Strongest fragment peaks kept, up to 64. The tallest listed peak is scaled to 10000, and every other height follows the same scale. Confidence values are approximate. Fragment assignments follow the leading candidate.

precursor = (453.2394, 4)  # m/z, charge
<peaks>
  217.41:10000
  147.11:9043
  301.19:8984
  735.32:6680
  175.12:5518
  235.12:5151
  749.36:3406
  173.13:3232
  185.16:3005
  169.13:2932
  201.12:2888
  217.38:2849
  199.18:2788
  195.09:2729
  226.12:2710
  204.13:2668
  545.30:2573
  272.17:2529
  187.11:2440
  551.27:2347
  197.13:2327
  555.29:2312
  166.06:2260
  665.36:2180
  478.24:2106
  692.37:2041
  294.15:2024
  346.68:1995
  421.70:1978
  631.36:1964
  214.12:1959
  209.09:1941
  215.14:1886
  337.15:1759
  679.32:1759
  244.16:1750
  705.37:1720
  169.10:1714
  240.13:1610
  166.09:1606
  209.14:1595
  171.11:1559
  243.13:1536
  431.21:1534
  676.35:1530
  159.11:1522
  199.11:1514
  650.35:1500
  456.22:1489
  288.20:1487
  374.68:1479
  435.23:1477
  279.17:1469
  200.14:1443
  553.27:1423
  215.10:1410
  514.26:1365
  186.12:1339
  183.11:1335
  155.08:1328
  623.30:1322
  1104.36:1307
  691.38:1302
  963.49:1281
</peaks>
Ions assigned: 147.11 -> y1; 204.13 -> y2; 456.22 -> y4; 555.29 -> y5; 346.68 -> y6++; 749.36 -> y7; 963.49 -> y9; 478.24 -> b4; 186.12 -> y2-H2O; 187.11 -> y2-NH3; 226.12 -> b2-H2O
ID: DKPHVNVGTIGHVDHGK
Match probability: 99%
Other candidates: none in contention
Molecular formula: C78H124N26O24
Precursor mass error: +0.2 ppm
Backbone bonds with an ion: 8 of 16
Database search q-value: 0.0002
Protein: Elongation factor Tu, mitochondrial (TUFM, P49411)
Position in protein: 57-73
Neutral mass: 1808.928 Da
Residues whose order the peaks leave open: D1-H4, V5-G8, T9-I10, D14-H15

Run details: Sample source (organism): Homo sapiens. Sample details: material: cells; extract: streptavidin pull-down of biotinylated proteins. Cleaved with trypsin. Recorded on Q Exactive HF. Note that fragments of known charge are reported as if singly charged.